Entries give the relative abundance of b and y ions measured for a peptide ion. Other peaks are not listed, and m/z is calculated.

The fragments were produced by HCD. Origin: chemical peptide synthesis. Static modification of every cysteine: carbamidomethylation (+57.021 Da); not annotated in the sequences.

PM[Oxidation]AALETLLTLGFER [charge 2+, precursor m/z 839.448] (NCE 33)
[175.119, 35] [y1], [245.095, 100] [b2], [316.133, 62] [b3], [387.170, 64] [b4], [451.230, 9] [y3]
[500.254, 18] [b5], [508.251, 31] [y4], [621.336, 10] [y5], [629.296, 19] [b6], [722.383, 38] [y6]
[835.467, 46] [y7], [843.428, 13] [b8], [948.551, 27] [y8], [1049.599, 73] [y9], [1178.642, 83] [y10]
[1291.726, 68] [y11], [1362.763, 34] [y12], [1433.800, 67] [y13]

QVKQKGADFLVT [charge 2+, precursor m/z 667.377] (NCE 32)
[120.066, 25] [y1], [219.134, 100] [y2], [228.134, 42] [b2], [356.229, 9] [b3], [428.238, 13] [b8(2+)]
[484.288, 19] [b4], [501.772, 26] [b9(2+)], [553.814, 6] [y10(2+)], [558.314, 65] [b10(2+)], [607.848, 30] [b11(2+)]
[612.383, 11] [b5], [669.404, 6] [b6], [740.441, 12] [b7], [850.467, 17] [y8], [855.468, 28] [b8]
[978.525, 8] [y9], [1002.537, 24] [b9], [1106.620, 33] [y10], [1115.621, 61] [b10]

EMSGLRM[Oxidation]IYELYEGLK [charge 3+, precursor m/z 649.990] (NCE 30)
[147.113, 15] [y1], [260.197, 5] [y2], [261.090, 10] [b2], [305.166, 2] [y5(2+)], [317.218, 29] [y3]
[361.708, 4] [y6(2+)], [411.186, 3] [b7(2+)], [446.261, 22] [y4], [467.728, 1] [b8(2+)], [507.761, 4] [y8(2+)]
[609.324, 49] [y5], [715.871, 17] [y11(2+)], [722.408, 60] [y6], [772.413, 7] [y12(2+)], [800.924, 26] [y13(2+)]
[821.364, 4] [b7], [844.440, 100] [y14(2+)], [851.451, 79] [y7], [909.960, 8] [y15(2+)], [934.448, 6] [b8]
[1014.514, 44] [y8], [1127.598, 4] [y9]

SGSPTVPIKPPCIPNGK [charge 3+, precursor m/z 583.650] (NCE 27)
[145.061, 5] [b2], [147.113, 1] [y1], [204.134, 1] [y2], [232.093, 9] [b3], [329.146, 1] [b4]
[415.230, 6] [y4], [430.193, 2] [b5], [441.729, 14] [y8(2+)], [505.776, 11] [y9(2+)], [528.314, 1] [y5]
[529.262, 5] [b6], [562.318, 1] [y10(2+)], [610.845, 100] [y11(2+)], [660.379, 18] [y12(2+)], [710.903, 10] [y13(2+)]
[716.387, 3] [b14(2+)], [759.429, 23] [y14(2+)], [785.397, 3] [y7], [802.945, 2] [y15(2+)], [831.456, 1] [y16(2+)]
[882.450, 32] [y8], [1010.545, 3] [y9], [1220.682, 3] [y11]

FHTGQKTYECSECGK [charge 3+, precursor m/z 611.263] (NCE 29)
[147.113, 17] [y1], [204.134, 14] [y2], [285.135, 64] [b2], [364.165, 16] [y3], [580.240, 10] [y5]
[631.263, 10] [y10(2+)], [723.803, 24] [y12(2+)], [740.270, 24] [y6], [774.327, 100] [y13(2+)], [843.338, 8] [b14(2+)]
[869.313, 18] [y7], [1032.376, 16] [y8], [1133.424, 16] [y9]